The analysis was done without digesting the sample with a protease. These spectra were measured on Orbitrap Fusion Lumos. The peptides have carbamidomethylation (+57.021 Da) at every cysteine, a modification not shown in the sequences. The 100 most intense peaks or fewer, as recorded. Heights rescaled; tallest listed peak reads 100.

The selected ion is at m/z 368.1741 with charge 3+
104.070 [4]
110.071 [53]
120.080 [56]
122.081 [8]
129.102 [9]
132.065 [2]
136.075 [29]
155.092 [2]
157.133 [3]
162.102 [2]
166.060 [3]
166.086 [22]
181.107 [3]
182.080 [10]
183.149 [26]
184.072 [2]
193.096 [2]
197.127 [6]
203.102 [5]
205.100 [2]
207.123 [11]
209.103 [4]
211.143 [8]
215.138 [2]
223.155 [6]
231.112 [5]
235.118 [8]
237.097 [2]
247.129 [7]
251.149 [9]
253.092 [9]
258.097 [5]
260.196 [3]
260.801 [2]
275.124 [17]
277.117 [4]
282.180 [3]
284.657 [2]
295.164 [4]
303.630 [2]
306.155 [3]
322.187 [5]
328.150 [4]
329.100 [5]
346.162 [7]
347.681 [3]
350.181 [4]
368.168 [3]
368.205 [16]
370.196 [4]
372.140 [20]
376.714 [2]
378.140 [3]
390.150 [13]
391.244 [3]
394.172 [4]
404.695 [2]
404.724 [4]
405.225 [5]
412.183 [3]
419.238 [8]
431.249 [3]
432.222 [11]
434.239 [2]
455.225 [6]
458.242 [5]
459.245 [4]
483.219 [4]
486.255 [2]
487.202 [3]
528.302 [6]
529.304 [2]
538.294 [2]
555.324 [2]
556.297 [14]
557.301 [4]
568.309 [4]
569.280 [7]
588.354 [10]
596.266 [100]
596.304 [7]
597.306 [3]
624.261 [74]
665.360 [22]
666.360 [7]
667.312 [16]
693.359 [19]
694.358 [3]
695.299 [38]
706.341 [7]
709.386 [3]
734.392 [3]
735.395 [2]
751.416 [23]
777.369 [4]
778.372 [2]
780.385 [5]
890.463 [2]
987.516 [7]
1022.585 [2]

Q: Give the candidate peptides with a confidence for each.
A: HDHPHALEF
Conf.: very strong, 99%

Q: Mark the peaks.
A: 110.071 [immonium H], 120.080 [immonium F], 166.086 [y1], 253.092 [b2], 277.117 [y2-H2O], 303.630 [b5-H2O++], 306.155 [internal PHA], 322.187 [internal HAL], 372.140 [b3-H2O], 390.150 [b3], 404.695 [b7++], 419.238 [internal PHAL], 487.202 [b4], 596.266 [a5], 624.261 [b5], 695.299 [b6]

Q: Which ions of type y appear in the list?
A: y1.